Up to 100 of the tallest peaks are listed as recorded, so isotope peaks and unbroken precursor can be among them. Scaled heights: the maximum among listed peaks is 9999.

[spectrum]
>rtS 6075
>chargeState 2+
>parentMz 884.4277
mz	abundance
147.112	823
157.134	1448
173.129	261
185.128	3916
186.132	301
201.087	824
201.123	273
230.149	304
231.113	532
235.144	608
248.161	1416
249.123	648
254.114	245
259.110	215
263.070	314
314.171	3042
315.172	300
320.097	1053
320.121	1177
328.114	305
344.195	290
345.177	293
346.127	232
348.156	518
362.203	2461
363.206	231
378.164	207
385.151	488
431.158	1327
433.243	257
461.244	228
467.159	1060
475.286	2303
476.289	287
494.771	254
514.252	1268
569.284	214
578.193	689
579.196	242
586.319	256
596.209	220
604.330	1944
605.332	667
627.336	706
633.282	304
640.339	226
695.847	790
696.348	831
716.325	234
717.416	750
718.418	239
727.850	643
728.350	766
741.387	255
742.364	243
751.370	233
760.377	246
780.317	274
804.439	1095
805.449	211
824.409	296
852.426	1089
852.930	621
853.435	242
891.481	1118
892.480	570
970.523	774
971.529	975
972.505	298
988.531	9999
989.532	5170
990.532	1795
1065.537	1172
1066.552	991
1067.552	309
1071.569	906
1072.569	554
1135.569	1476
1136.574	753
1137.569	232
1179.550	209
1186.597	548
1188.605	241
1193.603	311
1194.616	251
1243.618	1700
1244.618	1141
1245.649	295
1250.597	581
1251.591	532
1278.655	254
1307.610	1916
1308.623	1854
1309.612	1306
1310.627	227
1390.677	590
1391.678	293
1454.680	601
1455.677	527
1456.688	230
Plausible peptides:
1. LAEFGDM(+15.99)PSSLEINTK	secure, 99%
PTMs: oxidation on M7 | Elemental formula: C76H122N18O28S | Mass error: +0.7 ppm | Cleavages seen: 14 of 15 | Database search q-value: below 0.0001 | Organism: Bdellovibrio bacteriovorus | Order not shown by the fragments: L1-A2
Fragment assignments:
y(1) 147.112
a(2) 157.134
SL-28 internal 173.129
b(2) 185.128
b(2)+i 186.132
AE internal 201.087
SL internal 201.123
y(2)-18 230.149
y(2) 248.161
DM(+15.99) internal 263.070
b(3) 314.171
b(3)+i 315.172
FGD internal 320.121
y(3)-18 344.195
y(3)-17 345.177
AEF internal 348.156
y(3) 362.203
y(3)+i 363.206
a(4) 433.243
b(4) 461.244
FGDM(+15.99) internal 467.159
y(4) 475.286
y(4)+i 476.289
y(9)(2+) 494.771
PSSLE internal 514.252
y(5)-18 586.319
y(5) 604.330
y(5)+i 605.332
PSSLEI internal 627.336
b(6) 633.282
y(13)-64(2+) 695.847
y(13)-64(2+)+i 696.348
b(7)-64 716.325
y(6) 717.416
y(6)+i 718.418
y(13)(2+) 727.850
y(13)(2+)+i 728.350
b(7) 780.317
y(7) 804.439
y(7)+i 805.449
p-64(2+) 852.426
p-64(2+)+i 852.930
p-64(2+)+2i 853.435
y(8) 891.481
y(8)+i 892.480
y(9)-18 970.523
y(9) 988.531
y(9)+i 989.532
y(9)+2i 990.532
y(10)-64 1071.569
y(10)-64+i 1072.569
y(10) 1135.569
y(10)+i 1136.574
y(10)+2i 1137.569
y(11)-64 1186.597
y(12)-64 1243.618
y(12)-64+i 1244.618
y(11) 1250.597
y(11)+i 1251.591
y(12) 1307.610
y(12)+i 1308.623
y(13)-64 1390.677
y(13)-64+i 1391.678
y(13) 1454.680
y(13)+i 1455.677
b(14)-64 1456.688

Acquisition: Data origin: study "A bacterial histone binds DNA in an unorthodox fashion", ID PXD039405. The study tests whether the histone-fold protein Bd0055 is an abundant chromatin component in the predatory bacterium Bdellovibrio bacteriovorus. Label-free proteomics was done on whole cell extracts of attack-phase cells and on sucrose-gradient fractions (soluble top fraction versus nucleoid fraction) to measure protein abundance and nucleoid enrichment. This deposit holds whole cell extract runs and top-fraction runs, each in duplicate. Conditions of this sample: organism: Bdellovibrio bacteriovorus; material: cells; extract: whole cell extract; method: Q Exactive, HCD, 120 min gradient. Protein digestion was performed with trypsin. MS2 fragmentation method: HCD.